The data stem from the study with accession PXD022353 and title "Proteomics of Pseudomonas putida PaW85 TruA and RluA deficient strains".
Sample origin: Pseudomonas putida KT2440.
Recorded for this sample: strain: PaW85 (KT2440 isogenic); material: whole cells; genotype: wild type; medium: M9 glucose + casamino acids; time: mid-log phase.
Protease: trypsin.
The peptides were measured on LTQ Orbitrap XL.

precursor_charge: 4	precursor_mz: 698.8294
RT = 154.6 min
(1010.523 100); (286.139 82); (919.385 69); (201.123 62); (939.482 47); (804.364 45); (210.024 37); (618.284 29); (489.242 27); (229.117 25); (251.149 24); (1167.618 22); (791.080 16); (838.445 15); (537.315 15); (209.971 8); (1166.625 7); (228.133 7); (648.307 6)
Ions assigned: [(489.242, "y4"), (618.284, "y5 +E"), (804.364, "y6 +W"), (919.385, "y7 +D"), (228.133, "b2 +IN")]
Suggested sequence: INGAVGNYNAHLSAYSQIDWEENAR (uncertain, 60%); alternatively another sequence or form (uncertain, 40%)